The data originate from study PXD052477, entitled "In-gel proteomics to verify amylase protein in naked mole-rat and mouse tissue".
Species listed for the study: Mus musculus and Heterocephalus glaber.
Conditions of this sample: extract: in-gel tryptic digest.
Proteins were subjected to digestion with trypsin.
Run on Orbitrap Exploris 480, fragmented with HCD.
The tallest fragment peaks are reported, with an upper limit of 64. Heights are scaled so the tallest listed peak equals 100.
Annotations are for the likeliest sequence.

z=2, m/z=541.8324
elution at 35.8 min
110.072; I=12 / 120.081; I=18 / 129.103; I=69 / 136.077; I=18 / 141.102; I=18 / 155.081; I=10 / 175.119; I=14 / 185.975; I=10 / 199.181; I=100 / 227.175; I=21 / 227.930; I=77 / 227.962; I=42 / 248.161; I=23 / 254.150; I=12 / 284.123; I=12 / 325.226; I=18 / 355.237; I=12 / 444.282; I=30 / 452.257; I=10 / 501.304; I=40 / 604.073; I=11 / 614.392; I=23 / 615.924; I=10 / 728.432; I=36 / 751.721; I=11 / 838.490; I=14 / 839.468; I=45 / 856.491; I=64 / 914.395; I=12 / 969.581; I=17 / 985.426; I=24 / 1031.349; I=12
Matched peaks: y2 +KT (248.161), y4 +PV (444.282), y5 +G (501.304), y6 +L (614.392), y7 +N (728.432), y8 +Q (856.491), y9 +I (969.581), b2 +LI (227.175), b3 +Q (355.237), y8-H2O (838.490), y8-NH3 (839.468), b4-NH3 (452.257), a2 (199.181), internal-GP (155.081), internal-GPV (254.150), internal-PVK (325.226)
Plausible peptides:
1. LIQNLGPVKT (very strong)
Modifications: none
Formula: C49H87N13O14
Theoretical neutral mass: 1081.6495 Da
Precursor mass error: +0.6 ppm
Matched intensity: 56%
Source protein: Inositol polyphosphate 1-phosphatase (Inpp1, P49442)
Location: 385-394
Termini: one end was not made by the enzyme
Order not fixed by the main ion series: P7-V8, K9-T10